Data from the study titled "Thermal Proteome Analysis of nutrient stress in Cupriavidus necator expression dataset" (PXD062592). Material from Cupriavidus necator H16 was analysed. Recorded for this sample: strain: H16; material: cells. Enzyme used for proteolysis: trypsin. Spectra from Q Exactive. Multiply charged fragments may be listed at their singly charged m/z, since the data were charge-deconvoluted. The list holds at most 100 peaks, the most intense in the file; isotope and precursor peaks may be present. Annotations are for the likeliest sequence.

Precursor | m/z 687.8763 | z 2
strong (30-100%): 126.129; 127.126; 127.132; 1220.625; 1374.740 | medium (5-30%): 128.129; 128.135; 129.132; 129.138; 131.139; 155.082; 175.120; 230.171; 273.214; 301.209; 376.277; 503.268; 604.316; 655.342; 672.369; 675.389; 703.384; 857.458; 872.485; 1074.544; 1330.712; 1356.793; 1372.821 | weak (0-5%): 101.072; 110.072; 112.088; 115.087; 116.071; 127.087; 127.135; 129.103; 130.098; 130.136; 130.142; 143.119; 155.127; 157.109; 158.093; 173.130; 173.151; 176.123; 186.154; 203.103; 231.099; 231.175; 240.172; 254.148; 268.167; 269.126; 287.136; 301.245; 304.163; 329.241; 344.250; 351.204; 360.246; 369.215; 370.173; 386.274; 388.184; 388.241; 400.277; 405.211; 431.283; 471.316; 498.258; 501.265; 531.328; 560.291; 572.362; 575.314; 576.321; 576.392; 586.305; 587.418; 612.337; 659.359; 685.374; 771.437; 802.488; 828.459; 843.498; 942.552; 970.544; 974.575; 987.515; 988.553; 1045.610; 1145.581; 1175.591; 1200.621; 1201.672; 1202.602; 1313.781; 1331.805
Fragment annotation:
175.120  y1 +R
304.163  y2 +E
405.211  y3 +T
575.314  y5 +GI
672.369  y6 +P
771.437  y7 +V
872.485  y8 +T
987.515  y9 +D
1074.544  y10 +S
301.209  b1 +(tmt)-A
388.241  b2 +S
503.268  b3 +D
604.316  b4 +T
703.384  b5 +V
857.458  b7 +PG
970.544  b8 +I
157.109  y1-H2O
158.093  y1-NH3
287.136  y2-NH3
388.184  y3-NH3
501.265  y4-NH3
655.342  y6-NH3
586.305  b4-H2O
685.374  b5-H2O
273.214  a1
360.246  a2
576.321  a4
675.389  a5
942.552  a8
1374.740  p
254.148  int(VPG)
268.167  int(PGI)
369.215  int(PGIT)
498.258  int(PGITE)
112.088  immonium R-NH3
230.171  tag ion
126.129  tag reporter
127.126  tag reporter
127.132  tag reporter
127.135  tag reporter
128.129  tag reporter
128.135  tag reporter
129.132  tag reporter
129.138  tag reporter
130.136  tag reporter
130.142  tag reporter
131.139  tag reporter
176.123  y1 iso1
231.175  tag ion iso1
Match: (tmt)-ASDTVPGITER [near certain, 99%]
Mods: a TMT 6/10/11-plex tag on the N-terminus; Theoretical neutral mass: 1373.7353 Da; Precursor mass error: +2.0 ppm; Bond coverage: 10 of 10; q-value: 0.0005; Protein match: Lysine--tRNA ligase (lysS, Q0KCG3); Position in protein: 412-422; Measured neutral mass: 1373.738 Da; Order taken from the database: none